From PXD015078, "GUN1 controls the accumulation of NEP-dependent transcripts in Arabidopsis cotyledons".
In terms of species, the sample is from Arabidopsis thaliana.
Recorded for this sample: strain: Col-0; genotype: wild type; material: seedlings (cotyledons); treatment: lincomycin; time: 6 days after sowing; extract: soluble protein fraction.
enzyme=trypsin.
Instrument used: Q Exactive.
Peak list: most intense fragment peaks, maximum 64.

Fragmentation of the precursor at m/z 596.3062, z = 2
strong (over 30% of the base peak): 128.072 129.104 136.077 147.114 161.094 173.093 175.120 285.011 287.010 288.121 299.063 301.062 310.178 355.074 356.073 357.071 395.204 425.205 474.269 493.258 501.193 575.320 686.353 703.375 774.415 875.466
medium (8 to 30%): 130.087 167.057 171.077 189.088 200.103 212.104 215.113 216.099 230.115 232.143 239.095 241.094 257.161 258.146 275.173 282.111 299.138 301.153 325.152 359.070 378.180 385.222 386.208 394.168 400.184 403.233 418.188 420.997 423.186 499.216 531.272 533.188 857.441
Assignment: TSQTAQTAQQK
Probability correct: 99%
Modified residues: none
Calculated monoisotopic mass: 1190.5891 Da
Order not shown by the fragments: T1-S2
Fragment assignments:
- y1-H2O, 129.10
- y1-NH3, 130.09
- y1, 147.11
- a2, 161.09
- b2-H2O, 171.08
- b2, 189.09
- y2-H2O, 257.16
- y2-NH3, 258.15
- y2, 275.17
- b3-H2O, 299.14
- int. QTA, 301.15
- y3-H2O, 385.22
- y3-NH3, 386.21
- b4-H2O, 400.18
- y3, 403.23
- y4, 474.27
- y9-H2O(2+), 493.26
- y5, 575.32
- y6-NH3, 686.35
- y6, 703.38
- y7, 774.42
- y8-H2O, 857.44
- y8, 875.47